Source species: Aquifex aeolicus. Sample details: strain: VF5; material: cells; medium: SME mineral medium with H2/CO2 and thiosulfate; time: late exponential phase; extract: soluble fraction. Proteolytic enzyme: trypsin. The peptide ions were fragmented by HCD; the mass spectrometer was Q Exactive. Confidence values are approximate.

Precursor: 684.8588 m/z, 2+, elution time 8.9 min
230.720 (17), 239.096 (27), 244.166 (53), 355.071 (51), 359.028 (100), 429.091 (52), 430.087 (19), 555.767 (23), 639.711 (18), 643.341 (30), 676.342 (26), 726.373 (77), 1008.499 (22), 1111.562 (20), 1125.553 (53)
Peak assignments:
y2+ +PK: 244.166
y6+: 726.373
b5+: 643.341
b9+: 1125.553
precursor-NH3++: 676.342
Best hit: KEEQKPQEQPK
Conf.: highly likely, 90%
Other candidates: none
Modified residues: none; Theoretical neutral mass: 1367.7045 Da; Error: -1.1 ppm; Matched intensity: 41%; Bond coverage: 2 of 10; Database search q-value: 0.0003; Source protein: Cytochrome c552 (cycB1, O66981); Position in protein: 45-55; Precursor neutral mass: 1367.703 Da; Residues whose order the peaks leave open: K1-K5, P6-Q9, P10-K11